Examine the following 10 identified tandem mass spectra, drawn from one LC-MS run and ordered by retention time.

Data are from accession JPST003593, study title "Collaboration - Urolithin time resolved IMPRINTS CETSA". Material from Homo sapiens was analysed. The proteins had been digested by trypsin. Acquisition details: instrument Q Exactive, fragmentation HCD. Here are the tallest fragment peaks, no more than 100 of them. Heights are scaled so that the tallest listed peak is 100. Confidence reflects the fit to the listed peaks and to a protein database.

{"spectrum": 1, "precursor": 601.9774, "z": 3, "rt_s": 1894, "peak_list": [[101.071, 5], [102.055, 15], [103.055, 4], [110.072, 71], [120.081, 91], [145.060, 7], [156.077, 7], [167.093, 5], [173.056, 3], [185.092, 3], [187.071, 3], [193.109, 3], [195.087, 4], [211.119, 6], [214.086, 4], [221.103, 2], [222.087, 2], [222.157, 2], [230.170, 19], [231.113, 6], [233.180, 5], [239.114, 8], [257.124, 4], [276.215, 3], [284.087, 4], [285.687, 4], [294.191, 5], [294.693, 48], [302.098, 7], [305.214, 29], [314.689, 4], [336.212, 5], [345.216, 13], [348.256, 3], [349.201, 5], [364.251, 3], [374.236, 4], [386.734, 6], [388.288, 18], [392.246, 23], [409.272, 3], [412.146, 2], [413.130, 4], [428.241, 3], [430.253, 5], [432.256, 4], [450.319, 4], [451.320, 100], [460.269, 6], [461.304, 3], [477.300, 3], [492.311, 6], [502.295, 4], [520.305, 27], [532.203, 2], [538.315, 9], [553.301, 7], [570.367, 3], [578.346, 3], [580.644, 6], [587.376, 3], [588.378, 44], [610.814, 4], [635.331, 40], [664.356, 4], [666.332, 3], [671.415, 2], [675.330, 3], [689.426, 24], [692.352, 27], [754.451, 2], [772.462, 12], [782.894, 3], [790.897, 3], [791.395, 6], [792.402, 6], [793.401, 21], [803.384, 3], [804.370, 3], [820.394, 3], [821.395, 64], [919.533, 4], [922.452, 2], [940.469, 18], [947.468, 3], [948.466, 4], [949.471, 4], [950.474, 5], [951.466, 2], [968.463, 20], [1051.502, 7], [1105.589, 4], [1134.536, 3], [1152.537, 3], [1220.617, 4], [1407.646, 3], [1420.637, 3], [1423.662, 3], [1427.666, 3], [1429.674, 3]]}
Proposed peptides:
1. (+304.21)-SQN(+0.98)GEFM(+15.99)THK(+304.21) (prob. 99%)
Chemical formula: C65[13C]14H124N16[15N]4O25S
Protein: Caldesmon (CALD1, Q05682)
Assignments:
ion	m/z
Imm-Q	101.071
Imm-E	102.055
Imm-H	110.072
Imm-F	120.081
int(N(+0.98)G-CO)	145.060
int(N(+0.98)G)	173.056
int(GE)	187.071
int(TH-CO)	211.119
int(TH-H2O)	221.103
int(TH)	239.114
int(N(+0.98)GE-H2O)	284.087
y2++	294.693
int(N(+0.98)GE)	302.098
cleaved tag	305.214
y3-H2O++	336.212
y3++	345.216
a1+	364.251
b1+	392.246
y1+	451.320
a2+	492.311
b2-H2O+	502.295
b2+	520.305
y2-H2O+	570.367
prec-CH4SO+++	580.644
y2+	588.378
b3+	635.331
a4+	664.356
y3-H2O+	671.415
b4-NH3+	675.330
y3+	689.426
b4+	692.352
y4-CH4SO+	772.462
a5+	793.401
b5-H2O+	803.384
b5-NH3+	804.370
b5+	821.395
y5-CH4SO+	919.533
a6+	940.469
b6+	968.463
b7-CH4SO+	1051.502
y7-CH4SO+	1105.589
y8-CH4SO+	1220.617

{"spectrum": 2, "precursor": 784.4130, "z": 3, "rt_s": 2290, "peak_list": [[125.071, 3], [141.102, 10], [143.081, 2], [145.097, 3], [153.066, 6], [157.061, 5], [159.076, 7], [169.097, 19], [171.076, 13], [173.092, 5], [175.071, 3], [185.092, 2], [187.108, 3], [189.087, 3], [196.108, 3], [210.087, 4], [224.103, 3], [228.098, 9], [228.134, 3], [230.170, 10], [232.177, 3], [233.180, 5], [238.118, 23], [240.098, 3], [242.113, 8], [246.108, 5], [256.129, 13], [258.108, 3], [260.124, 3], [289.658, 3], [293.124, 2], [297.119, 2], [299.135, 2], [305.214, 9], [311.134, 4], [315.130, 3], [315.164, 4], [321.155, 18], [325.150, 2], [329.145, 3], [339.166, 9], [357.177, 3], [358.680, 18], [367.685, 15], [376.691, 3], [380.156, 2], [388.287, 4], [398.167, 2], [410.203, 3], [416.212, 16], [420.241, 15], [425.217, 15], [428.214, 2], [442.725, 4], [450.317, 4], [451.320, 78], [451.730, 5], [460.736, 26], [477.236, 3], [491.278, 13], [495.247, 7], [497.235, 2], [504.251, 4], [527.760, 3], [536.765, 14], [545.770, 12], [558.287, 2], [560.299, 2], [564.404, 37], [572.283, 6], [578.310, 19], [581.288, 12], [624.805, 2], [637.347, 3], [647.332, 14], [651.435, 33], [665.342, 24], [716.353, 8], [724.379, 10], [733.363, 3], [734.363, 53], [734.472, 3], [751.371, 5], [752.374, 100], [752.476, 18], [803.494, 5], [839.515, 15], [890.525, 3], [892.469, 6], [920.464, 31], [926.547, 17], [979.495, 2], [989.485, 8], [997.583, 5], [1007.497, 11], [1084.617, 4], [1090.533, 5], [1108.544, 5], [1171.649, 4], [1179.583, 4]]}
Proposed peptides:
1. (+304.21)-DASSSPASTASSASSTSLK(+304.21) picked at isotope +1 (prob. 99%)
Chemical formula: C84[13C]14H166N22[15N]4O39
Protein: Transducin-like enhancer protein 1 (TLE1, Q04724)
Assignments:
ion	m/z
int(PA-CO)	141.102
int(TA-CO)	145.097
int(SS-H2O)	157.061
int(AS)	159.076
int(PA)	169.097
int(ST-H2O)	171.076
int(TA)	173.092
int(SS)	175.071
int(SP)	185.092
int(ST)	189.087
int(ASS-H2O)	228.098
int(SPA-H2O)	238.118
int(AST-H2O)	242.113
int(ASS)	246.108
int(SPA)	256.129
int(AST)	260.124
cleaved tag	305.214
int(PAST)	357.177
b1+	420.241
int(PASTA)	428.214
y1+	451.320
b2+	491.278
b3-H2O+	560.299
y2+	564.404
b3+	578.310
a4+	637.347
b4-H2O+	647.332
y3+	651.435
b4+	665.342
a5+	724.379
b5-H2O+	734.363
y4-H2O+	734.472
b5+	752.374
y4+	752.476
y5+	839.515
a7+	892.469
b7+	920.464
y6+	926.547
a8+	979.495
b8-H2O+	989.485
y7+	997.583
b8+	1007.497
y8+	1084.617
b9-H2O+	1090.533
b9+	1108.544
y9+	1171.649
b10+	1179.583

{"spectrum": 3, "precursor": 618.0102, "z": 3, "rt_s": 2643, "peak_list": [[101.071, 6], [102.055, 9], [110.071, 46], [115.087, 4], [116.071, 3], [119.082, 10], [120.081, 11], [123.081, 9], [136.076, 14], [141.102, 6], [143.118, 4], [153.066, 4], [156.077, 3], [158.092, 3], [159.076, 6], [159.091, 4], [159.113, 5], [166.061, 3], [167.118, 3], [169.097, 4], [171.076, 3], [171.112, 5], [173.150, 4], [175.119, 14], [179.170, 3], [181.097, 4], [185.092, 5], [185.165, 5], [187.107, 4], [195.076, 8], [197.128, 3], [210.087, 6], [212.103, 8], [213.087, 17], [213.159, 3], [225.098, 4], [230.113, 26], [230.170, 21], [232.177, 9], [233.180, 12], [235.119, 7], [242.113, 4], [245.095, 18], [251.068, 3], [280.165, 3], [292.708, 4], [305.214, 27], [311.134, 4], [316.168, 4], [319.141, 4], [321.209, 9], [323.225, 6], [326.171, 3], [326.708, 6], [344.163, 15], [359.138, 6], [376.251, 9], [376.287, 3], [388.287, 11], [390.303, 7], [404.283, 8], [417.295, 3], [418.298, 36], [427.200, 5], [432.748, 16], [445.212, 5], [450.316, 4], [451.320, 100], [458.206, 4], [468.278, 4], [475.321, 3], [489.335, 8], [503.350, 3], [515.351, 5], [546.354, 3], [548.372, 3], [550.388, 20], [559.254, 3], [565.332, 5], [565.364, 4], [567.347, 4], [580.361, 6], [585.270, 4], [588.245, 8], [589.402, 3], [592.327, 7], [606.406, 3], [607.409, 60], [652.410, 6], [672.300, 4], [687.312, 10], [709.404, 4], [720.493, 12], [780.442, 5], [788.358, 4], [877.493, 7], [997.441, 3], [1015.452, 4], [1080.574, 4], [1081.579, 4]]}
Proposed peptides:
1. TQNPM(+15.99)VTGTSVLGVK(+304.21) (prob. 99%)
Chemical formula: C73[13C]7H139N19[15N]2O26S
Protein: Proteasome subunit beta type-4 (PSMB4, P28070)
Assignments:
ion	m/z
Imm-Q	101.071
b2-H2O+	212.103
b2-NH3+	213.087
b2+	230.113
cleaved tag	305.214
int(PM(+15.99)V)	344.163
int(NPM(+15.99))	359.138
int(PM(+15.99)VT)	445.212
y1+	451.320
int(NPM(+15.99)V)	458.206
y2+	550.388
b5+	588.245
y3-H2O+	589.402
y3+	607.409
b6+	687.312
y4+	720.493
b7+	788.358
b10-H2O+	1015.452

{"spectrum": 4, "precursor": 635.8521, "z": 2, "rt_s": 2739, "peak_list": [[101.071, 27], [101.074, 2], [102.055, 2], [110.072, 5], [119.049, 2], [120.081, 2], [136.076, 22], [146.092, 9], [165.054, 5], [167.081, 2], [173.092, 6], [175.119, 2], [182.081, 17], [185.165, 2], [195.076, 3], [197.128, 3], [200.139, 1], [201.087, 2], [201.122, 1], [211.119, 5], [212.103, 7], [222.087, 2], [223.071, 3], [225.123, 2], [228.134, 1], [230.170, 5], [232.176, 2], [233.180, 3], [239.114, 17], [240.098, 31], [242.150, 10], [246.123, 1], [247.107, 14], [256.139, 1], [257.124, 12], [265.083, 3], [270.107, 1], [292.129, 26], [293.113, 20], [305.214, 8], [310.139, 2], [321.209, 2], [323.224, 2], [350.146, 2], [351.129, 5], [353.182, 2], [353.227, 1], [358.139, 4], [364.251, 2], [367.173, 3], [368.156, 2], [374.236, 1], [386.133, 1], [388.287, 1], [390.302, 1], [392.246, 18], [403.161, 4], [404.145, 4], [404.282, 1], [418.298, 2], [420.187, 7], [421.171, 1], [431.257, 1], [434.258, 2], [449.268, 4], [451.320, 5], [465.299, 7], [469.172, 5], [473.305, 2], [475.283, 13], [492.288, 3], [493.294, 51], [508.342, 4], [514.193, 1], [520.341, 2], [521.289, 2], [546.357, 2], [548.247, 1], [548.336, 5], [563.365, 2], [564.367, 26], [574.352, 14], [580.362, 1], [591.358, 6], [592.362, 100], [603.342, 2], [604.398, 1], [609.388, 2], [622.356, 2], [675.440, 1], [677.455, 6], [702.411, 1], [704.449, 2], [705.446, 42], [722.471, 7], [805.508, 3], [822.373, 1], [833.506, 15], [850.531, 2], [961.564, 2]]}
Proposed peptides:
1. (+304.21)-STVLQQQY (prob. 99%)
Chemical formula: C50[13C]7H92N12[15N]2O18
Protein: Talin-1 (TLN1, Q9Y490)
Assignments:
ion	m/z
Imm-Q	101.071
Imm-Y	136.076
y1+	182.081
int(TV)	201.122
int(LQ)	242.150
int(QQ)	257.124
y2-H2O+	292.129
y2-NH3+	293.113
cleaved tag	305.214
y2+	310.139
a1+	364.251
b1+	392.246
y3-H2O+	420.187
y3-NH3+	421.171
a2+	465.299
b2-H2O+	475.283
b2+	493.294
y4-H2O+	548.247
a3+	564.367
b3-H2O+	574.352
b3+	592.362
a4+	677.455
b4+	705.446
a5+	805.508
b5+	833.506
b6+	961.564

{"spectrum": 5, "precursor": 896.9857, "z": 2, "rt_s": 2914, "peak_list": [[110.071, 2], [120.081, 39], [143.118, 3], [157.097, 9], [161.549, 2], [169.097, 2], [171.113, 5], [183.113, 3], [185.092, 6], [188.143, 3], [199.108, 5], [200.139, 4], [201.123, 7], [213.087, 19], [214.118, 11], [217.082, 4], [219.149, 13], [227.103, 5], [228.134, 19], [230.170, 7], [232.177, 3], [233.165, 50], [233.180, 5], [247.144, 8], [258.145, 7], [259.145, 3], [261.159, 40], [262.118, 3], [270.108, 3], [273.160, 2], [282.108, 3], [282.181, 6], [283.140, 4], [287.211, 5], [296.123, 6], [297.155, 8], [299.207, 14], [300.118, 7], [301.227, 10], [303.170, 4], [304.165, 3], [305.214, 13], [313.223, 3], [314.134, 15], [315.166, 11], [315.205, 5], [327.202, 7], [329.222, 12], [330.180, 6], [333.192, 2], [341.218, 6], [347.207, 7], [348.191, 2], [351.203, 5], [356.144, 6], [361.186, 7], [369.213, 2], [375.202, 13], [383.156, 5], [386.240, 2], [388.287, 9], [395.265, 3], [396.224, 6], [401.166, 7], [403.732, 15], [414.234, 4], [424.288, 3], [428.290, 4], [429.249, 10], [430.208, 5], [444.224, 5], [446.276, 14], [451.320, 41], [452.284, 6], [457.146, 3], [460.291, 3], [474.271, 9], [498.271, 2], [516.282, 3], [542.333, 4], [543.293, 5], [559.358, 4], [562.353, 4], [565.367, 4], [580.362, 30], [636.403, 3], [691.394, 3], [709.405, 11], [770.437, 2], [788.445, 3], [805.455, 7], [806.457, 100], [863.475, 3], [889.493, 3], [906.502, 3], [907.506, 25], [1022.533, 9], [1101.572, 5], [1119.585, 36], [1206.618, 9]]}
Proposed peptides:
1. IFVGGLSPDTPEEK(+304.21) (prob. 99%)
Chemical formula: C75[13C]7H130N16[15N]2O26
Protein: Heterogeneous nuclear ribonucleoprotein D0 (HNRNPD, Q14103)
Assignments:
ion	m/z
Imm-F	120.081
int(GL-CO)	143.118
int(VG)	157.097
int(GL)	171.113
int(LS-H2O)	183.113
int(SP)	185.092
int(TP)	199.108
int(LS)	201.123
int(PD)	213.087
int(VGG)	214.118
int(DT)	217.082
int(FV-CO)	219.149
int(PE)	227.103
int(GGL)	228.134
a2+	233.165
int(FV)	247.144
int(GLS)	258.145
b2+	261.159
int(SPD-H2O)	282.108
int(PDT-H2O)	296.123
int(SPD)	300.118
int(FVG)	304.165
cleaved tag	305.214
int(PDT)	314.134
int(GGLS)	315.166
int(VGGL)	327.202
int(PEE)	356.144
int(FVGG)	361.186
int(SPDT)	401.166
a5+	446.276
y1+	451.320
b5+	474.271
y2-H2O+	562.353
y2+	580.362
y3-H2O+	691.394
y3+	709.405
y4-H2O+	788.445
y4+	806.457
y5-H2O+	889.493
y5+	907.506
y6+	1022.533
y7-H2O+	1101.572
y7+	1119.585
y8+	1206.618

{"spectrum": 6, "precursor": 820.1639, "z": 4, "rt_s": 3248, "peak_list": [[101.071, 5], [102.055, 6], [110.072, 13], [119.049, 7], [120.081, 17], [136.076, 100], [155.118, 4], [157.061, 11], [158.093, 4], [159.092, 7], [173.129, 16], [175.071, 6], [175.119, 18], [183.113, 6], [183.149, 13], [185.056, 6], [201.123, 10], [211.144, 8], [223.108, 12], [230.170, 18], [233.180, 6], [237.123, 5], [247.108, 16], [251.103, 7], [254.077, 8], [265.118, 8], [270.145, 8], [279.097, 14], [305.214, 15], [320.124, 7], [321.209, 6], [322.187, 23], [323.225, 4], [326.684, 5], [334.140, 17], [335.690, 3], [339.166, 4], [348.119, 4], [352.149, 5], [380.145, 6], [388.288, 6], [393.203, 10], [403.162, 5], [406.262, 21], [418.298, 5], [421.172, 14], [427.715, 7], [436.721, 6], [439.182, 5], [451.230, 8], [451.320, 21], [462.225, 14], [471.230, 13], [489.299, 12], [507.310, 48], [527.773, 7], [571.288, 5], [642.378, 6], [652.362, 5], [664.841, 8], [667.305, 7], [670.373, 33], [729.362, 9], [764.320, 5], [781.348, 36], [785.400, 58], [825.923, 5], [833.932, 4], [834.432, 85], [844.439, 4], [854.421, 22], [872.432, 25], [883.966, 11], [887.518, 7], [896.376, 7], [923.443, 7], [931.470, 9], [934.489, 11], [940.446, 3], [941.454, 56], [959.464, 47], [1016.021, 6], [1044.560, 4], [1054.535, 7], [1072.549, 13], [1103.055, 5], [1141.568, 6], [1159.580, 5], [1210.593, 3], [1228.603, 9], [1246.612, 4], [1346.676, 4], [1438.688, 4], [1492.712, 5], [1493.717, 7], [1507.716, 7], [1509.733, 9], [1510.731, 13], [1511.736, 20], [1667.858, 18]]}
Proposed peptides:
1. (+304.21)-TTYDSSLSSYTVPLEK(+304.21)DNSEEFR picked at isotope +1 (prob. 99%)
Chemical formula: C131[13C]14H224N30[15N]4O51
Protein: Ataxin-2-like protein (ATXN2L, Q8WWM7)
Assignments:
ion	m/z
Imm-E	102.055
Imm-F	120.081
Imm-Y	136.076
int(SS-H2O)	157.061
y1-NH3+	158.093
int(SL-CO)	173.129
int(SS)	175.071
y1+	175.119
int(SL-H2O)	183.113
int(PL-CO)	183.149
int(SL)	201.123
int(PL)	211.144
int(SY-CO)	223.108
int(TY-CO)	237.123
int(TY-H2O)	247.108
int(SY)	251.103
int(TY)	265.118
int(YD)	279.097
cleaved tag	305.214
y2+	322.187
int(SYT-H2O)	334.140
int(SYT)	352.149
int(TYD)	380.145
b1+	406.262
int(SSYT)	439.182
y3+	451.230
b2-H2O+	489.299
b2+	507.310
a3+	642.378
b3-H2O+	652.362
y8++	664.841
y5+	667.305
b3+	670.373
y9++	729.362
y6-NH3+	764.320
y6+	781.348
b4+	785.400
y11-NH3++	825.923
y11++	834.432
a5+	844.439
b5-H2O+	854.421
b5+	872.432
y12++	883.966
int(PLEK(+304.21)D)	887.518
y7+	896.376
a6+	931.470
y13++	934.489
b6-H2O+	941.454
b6+	959.464
y14++	1016.021
a7+	1044.560
b7-H2O+	1054.535
b7+	1072.549
y16++	1103.055
b8-H2O+	1141.568
b8+	1159.580
b9-H2O+	1228.603
b9+	1246.612
b11-H2O+	1492.712
b11-H2O+ M+1	1493.717
b11+	1510.731
b11+ M+1	1511.736
y11+	1667.858

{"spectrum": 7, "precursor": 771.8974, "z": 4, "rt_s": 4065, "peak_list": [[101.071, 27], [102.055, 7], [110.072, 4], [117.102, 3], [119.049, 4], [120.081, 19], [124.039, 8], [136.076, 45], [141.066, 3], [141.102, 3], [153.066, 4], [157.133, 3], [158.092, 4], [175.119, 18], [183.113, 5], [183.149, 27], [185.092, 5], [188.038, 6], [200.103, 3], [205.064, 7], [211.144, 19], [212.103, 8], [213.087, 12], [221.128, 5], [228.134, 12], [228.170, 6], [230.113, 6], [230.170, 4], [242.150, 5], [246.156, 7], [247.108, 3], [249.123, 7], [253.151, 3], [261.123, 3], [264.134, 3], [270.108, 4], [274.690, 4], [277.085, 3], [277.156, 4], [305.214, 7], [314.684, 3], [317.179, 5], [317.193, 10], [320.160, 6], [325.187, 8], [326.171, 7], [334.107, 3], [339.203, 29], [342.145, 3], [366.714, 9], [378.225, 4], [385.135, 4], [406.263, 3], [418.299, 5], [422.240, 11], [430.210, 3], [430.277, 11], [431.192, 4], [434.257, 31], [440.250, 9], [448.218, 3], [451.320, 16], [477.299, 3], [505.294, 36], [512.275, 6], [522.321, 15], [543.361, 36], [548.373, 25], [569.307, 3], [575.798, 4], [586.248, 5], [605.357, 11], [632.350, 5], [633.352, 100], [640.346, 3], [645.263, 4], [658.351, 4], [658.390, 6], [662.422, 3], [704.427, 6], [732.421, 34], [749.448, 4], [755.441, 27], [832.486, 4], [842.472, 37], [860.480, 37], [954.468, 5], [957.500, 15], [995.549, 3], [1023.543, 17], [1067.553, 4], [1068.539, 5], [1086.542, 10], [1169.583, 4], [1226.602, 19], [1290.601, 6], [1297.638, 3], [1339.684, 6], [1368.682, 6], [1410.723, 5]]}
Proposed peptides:
1. (+304.21)-EAQVQYPLQTFAIGM(+15.99)EDSPDLLAAR picked at isotope +1 (prob. 99%)
Chemical formula: C130[13C]7H216N32[15N]2O44S
Protein: Asparagine synthetase [glutamine-hydrolyzing] (ASNS, P08243)
Assignments:
ion	m/z
Imm-Q	101.071
Imm-E	102.055
Imm-F	120.081
Imm-Y	136.076
y1-NH3+	158.092
y1+	175.119
int(PL-CO)	183.149
int(SP)	185.092
int(AQ)	200.103
int(GM(+15.99))	205.064
int(PL)	211.144
int(QT-H2O)	212.103
int(PD)	213.087
int(TF-CO)	221.128
int(QV)	228.134
int(QT)	230.113
int(LQ)	242.150
y2+	246.156
int(TF)	249.123
int(YP)	261.123
int(M(+15.99)E)	277.085
cleaved tag	305.214
y3+	317.193
int(TFA)	320.160
int(PDL)	326.171
int(GM(+15.99)E)	334.107
int(PLQ)	339.203
y7++	378.225
a1+	406.263
y4+	430.277
b1+	434.257
int(PLQT)	440.250
int(QTFA)	448.218
a2+	477.299
b2+	505.294
y5+	543.361
a3+	605.357
b3+	633.352
y6+	658.390
a4+	704.427
b4+	732.421
y7+	755.441
a5+	832.486
y8+	842.472
b5+	860.480
y9+	957.500
a6+	995.549
b6+	1023.543
y10-H2O+	1068.539
y10+	1086.542
y11-CH4SO+	1169.583
y12-CH4SO+	1226.602
y12+	1290.601
y13-CH4SO+	1339.684
y14-CH4SO+	1410.723

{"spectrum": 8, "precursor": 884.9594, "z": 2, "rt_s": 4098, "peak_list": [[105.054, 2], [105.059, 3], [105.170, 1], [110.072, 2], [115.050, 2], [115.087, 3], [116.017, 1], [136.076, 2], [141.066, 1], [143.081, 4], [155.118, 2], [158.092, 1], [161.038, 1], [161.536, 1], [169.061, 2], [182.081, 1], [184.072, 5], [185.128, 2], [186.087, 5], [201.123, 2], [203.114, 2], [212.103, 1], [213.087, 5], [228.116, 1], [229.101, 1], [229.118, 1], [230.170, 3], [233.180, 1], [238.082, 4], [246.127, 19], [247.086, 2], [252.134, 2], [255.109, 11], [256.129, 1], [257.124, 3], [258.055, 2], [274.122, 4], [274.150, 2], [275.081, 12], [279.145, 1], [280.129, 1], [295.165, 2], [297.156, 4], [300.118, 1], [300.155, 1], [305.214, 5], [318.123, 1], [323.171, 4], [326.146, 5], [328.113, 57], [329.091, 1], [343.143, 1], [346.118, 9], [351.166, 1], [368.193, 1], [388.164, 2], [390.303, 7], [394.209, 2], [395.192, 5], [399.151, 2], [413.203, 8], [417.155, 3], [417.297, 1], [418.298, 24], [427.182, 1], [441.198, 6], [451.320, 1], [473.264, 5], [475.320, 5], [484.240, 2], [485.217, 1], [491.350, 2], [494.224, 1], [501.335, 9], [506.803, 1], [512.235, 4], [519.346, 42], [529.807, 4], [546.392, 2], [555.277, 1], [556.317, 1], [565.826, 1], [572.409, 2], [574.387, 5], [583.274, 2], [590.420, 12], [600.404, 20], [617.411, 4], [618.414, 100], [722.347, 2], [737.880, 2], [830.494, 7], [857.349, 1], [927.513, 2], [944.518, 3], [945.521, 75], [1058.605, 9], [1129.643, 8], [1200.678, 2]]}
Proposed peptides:
1. (+304.21)-LTVPDDIAANC(+57.02)IY (prob. 99%)
Chemical formula: C72[13C]7H126N16[15N]2O25S
Protein: N(G),N(G)-dimethylarginine dimethylaminohydrolase 1 (DDAH1, O94760)
Assignments:
ion	m/z
int(AA-CO)	115.087
Imm-Y	136.076
int(AA)	143.081
int(AN-CO)	158.092
y1+	182.081
int(IA)	185.128
int(AN)	186.087
int(TV)	201.123
int(PD)	213.087
int(DI)	229.118
int(C(+57.02)I-CO)	246.127
int(NC(+57.02)-CO)	247.086
int(AAN)	257.124
int(C(+57.02)I)	274.122
int(NC(+57.02))	275.081
y2+	295.165
int(DIA)	300.155
cleaved tag	305.214
int(PDD)	328.113
int(ANC(+57.02))	346.118
int(NC(+57.02)I)	388.164
a1+	390.303
int(TVPD)	413.203
int(AANC(+57.02))	417.155
b1+	418.298
int(VPDD)	427.182
int(PDDI)	441.198
a2+	491.350
b2-H2O+	501.335
int(PDDIA)	512.235
b2+	519.346
int(PDDIAA)	583.274
a3+	590.420
b3-H2O+	600.404
b3+	618.414
b5+	830.494
b6-H2O+	927.513
b6+	945.521
b7+	1058.605
b8+	1129.643
b9+	1200.678

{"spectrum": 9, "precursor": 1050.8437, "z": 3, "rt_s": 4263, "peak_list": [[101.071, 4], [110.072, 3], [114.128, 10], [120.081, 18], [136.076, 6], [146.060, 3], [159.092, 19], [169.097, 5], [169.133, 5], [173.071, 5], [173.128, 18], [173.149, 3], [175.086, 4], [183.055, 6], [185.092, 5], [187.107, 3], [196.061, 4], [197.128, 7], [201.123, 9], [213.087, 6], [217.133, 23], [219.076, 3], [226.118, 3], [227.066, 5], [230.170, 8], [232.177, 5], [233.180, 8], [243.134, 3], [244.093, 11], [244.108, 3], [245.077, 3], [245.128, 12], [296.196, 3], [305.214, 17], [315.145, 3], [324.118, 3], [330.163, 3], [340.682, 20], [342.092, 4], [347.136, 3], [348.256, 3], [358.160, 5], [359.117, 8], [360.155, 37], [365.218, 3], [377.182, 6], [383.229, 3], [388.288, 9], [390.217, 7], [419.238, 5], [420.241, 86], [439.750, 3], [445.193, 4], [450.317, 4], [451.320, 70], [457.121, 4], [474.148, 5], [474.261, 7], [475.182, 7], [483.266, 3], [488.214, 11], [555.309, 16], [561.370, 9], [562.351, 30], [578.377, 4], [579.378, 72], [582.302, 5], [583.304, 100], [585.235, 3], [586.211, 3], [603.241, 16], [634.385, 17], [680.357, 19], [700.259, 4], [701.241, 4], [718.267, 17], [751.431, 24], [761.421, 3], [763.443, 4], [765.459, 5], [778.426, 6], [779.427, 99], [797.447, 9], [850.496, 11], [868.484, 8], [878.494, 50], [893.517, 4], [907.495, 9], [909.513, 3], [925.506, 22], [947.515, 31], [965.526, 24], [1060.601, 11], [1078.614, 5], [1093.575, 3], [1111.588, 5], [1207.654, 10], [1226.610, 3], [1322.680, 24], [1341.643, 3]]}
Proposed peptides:
1. (+304.21)-DYPVVSIEDPFDQDDWGAW(+31.99)QK(+304.21) (prob. 85%)
Chemical formula: C131[13C]14H206N28[15N]4O46
Protein: Alpha-enolase (ENO1, P06733)
Assignments:
ion	m/z
Imm-Q	101.071
Imm-F	120.081
Imm-Y	136.076
Imm-W	159.092
int(VS-H2O)	169.097
int(PV-CO)	169.133
int(SI-CO)	173.128
int(DP-CO)	185.092
int(VS)	187.107
int(PV)	197.128
int(SI)	201.123
int(DP)	213.087
int(PF-CO)	217.133
int(ED-H2O)	227.066
int(IE)	243.134
int(DQ)	244.093
int(WG)	244.108
int(ED)	245.077
int(PF)	245.128
int(PVV)	296.196
cleaved tag	305.214
int(WGA)	315.145
int(SIE)	330.163
int(W(+31.99)Q)	347.136
int(IED)	358.160
int(DQD)	359.117
int(DPF)	360.155
int(PVVS)	383.229
b1+	420.241
int(SIED)	445.193
y1+	451.320
int(DQDD)	474.148
int(DPFD)	475.182
int(PFDQ)	488.214
a2+	555.309
y2-H2O+	561.370
y2-NH3+	562.351
y2+	579.378
b2+	583.304
int(PFDQD)	603.241
b3+	680.357
int(PFDQDD)	718.267
a4+	751.431
b4-H2O+	761.421
b4+	779.427
y3+	797.447
a5+	850.496
y4+	868.484
b5+	878.494
y5+	925.506
b6-H2O+	947.515
b6+	965.526
b7-H2O+	1060.601
b7+	1078.614
y6+	1111.588
b8+	1207.654
y7+	1226.610
b9+	1322.680
y8+	1341.643

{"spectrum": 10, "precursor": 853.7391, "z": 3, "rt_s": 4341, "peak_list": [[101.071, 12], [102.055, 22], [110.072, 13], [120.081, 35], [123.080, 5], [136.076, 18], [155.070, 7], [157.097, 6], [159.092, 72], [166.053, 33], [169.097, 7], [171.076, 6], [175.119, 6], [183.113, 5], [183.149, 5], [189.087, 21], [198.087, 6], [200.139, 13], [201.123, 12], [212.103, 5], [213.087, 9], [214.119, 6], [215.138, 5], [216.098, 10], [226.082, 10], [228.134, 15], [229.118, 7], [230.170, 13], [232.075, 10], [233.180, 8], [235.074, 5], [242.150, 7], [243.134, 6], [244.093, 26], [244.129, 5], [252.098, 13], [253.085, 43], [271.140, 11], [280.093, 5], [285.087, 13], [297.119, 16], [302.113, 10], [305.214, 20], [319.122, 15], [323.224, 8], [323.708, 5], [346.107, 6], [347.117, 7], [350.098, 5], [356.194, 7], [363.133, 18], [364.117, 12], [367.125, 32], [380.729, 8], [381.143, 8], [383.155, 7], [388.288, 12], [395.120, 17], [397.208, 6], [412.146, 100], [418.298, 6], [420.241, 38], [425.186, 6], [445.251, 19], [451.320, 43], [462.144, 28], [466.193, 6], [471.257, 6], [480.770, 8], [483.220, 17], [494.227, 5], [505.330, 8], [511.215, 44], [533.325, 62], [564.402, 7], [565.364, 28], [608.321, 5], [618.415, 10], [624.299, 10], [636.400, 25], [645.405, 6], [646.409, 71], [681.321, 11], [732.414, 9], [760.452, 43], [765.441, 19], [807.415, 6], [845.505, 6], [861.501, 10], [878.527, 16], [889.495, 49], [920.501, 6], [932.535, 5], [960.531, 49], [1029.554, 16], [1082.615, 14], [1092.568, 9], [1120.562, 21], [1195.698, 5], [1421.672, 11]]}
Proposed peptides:
1. (+304.21)-DLINEAC(+57.02)WDISSSGVNLQSM(+15.99) (prob. 99%)
Chemical formula: C101[13C]7H172N26[15N]2O39S2
Protein: Proliferating cell nuclear antigen (PCNA, P12004)
Assignments:
ion	m/z
Imm-Q	101.071
Imm-E	102.055
Imm-W	159.092
y1+	166.053
y2-CH4SO+	189.087
y2-H2O+	235.074
int(SGV)	244.129
y2+	253.085
int(GVN)	271.140
cleaved tag	305.214
int(SSSG)	319.122
int(NLQ)	356.194
y3-H2O+	363.133
y3-NH3+	364.117
y3+	381.143
b1+	420.241
int(C(+57.02)WD)	462.144
y4+	494.227
a2+	505.330
b2+	533.325
a3+	618.415
b3+	646.409
b4+	760.452
a5+	861.501
b5+	889.495
a6+	932.535
b6+	960.531
a7+	1092.568
b7+	1120.562
b9+	1421.672